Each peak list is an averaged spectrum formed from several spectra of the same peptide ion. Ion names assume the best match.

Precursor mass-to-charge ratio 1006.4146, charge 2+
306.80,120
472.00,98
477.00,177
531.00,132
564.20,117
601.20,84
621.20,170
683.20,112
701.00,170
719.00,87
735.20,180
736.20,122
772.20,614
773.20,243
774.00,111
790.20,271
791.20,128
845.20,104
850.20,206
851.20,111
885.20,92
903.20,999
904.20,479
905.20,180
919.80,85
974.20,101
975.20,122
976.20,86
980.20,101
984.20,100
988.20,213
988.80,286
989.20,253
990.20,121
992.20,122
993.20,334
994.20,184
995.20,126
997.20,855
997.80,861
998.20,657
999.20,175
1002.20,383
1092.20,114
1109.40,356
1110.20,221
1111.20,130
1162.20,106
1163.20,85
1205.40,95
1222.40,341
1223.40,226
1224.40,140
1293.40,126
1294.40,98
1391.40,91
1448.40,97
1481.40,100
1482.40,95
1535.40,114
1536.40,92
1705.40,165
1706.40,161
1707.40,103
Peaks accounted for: 477.00 y4+, 564.20 y5+ +S, 621.20 y6+ +G, 735.20 y7+ +N, 850.20 y8+ +D, 1109.40 y10+ +VC[Carbamidomethyl], 1222.40 y11+ +L, 1293.40 y12+ +A, 1481.40 y14+ +ST, 531.00 b4+, 719.00 b6+ +ST, 790.20 b7+ +A, 903.20 b8+ +L, 1002.20 b9+ +V, 1162.20 b10+ +C[Carbamidomethyl], 1391.40 b12+ +DN, 1448.40 b13+ +G, 1535.40 b14+ +S, 1705.40 b16+ +GL, 993.20 y9-NH3+, 1205.40 y11-NH3+, 701.00 b6-H2O+, 772.20 b7-H2O+, 885.20 b8-H2O+, 984.20 b9-H2O+, 997.20 precursor-H2O++, 773.20 b7-H2O+ isotope, 791.20 b7+ isotope, 851.20 y8+ isotope, 904.20 b8+ isotope, 994.20 y9-NH3+ isotope, 1163.20 b10+ isotope, 1223.40 y11+ isotope, 1294.40 y12+ isotope, 1482.40 y14+ isotope, 1536.40 b14+ isotope, 1706.40 b16+ isotope
ID: [Acetyl]-DDEESTALVC[Carbamidomethyl]DNGSGLC[Carbamidomethyl]K (99%)
Modifications: acetylation on the N-terminus, carbamidomethylation on C10 and carbamidomethylation on C17
Chemical formula: C78H126N22O36S2
Theoretical neutral mass: 2010.8147 Da
Residues the ladder does not order: D1-E4, S5-T6, G15-L16, C17-K18

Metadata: The sample was taken from Danio rerio. Precursor fragmentation: CID. Low-resolution MS/MS; allow 0.5 m/z on fragment masses.